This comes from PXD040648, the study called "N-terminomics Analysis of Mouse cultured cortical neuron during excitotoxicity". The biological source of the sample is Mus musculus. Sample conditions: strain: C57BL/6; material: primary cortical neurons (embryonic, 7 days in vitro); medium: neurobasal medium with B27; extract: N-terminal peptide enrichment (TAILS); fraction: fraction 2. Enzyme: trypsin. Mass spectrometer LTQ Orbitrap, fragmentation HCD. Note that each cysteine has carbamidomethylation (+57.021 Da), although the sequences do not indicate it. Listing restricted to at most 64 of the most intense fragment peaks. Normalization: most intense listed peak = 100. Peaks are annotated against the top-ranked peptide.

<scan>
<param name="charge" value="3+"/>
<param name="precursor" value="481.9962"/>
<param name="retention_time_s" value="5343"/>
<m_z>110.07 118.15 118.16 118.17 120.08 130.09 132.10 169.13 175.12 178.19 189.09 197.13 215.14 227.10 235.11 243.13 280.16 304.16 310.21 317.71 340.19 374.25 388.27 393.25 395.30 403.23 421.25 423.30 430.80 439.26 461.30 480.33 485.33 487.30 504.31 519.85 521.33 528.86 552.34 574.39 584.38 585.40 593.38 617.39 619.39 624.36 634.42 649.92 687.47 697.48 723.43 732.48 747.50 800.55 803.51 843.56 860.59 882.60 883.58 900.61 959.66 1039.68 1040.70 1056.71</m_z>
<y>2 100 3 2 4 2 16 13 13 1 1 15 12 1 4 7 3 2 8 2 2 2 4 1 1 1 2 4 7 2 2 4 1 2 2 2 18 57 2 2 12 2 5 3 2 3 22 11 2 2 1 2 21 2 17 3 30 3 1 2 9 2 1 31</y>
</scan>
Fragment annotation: 175.12 [y1 +R], 304.16 [y2 +E], 521.33 [y4 +GK[+32.0564]], 634.42 [y5 +L], 317.71 [y5++], 747.50 [y6 +L], 374.25 [y6++], 860.59 [y7 +L], 430.80 [y7++], 959.66 [y8 +V], 480.33 [y8++], 1056.71 [y9 +P], 528.86 [y9++], 593.38 [y10++ +E], 649.92 [y11++ +L], 388.27 [b3 +[+32.0564]-LLE], 485.33 [b4 +P], 697.48 [b6 +VL], 504.31 [y4-NH3], 617.39 [y5-NH3], 843.56 [y7-NH3], 1039.68 [y9-NH3], 519.85 [y9-H2O++], 584.38 [y10-H2O++], 118.15 [a1], 169.13 [internal PV-CO], 197.13 [internal PV], 215.14 [internal LE-CO], 227.10 [internal EP], 243.13 [internal LE], 310.21 [internal PVL], 340.19 [internal LEP], 423.30 [internal PVLL], 439.26 [internal LEPV]
Plausible peptides:
* [+32.0564]-LLEPVLLLGK[+32.0564]ER	0.90
Elemental formula: C68H114[2H]8N16O17; Calculated mass: 1442.9676 Da; Share of listed intensity explained: 83%; Source protein: Small ribosomal subunit protein uS9 (Rps16, P14131); Residues: 51-62; Organism: Mus musculus; Neutral mass: 1442.967 Da; Stretches of unproven order: G9-K10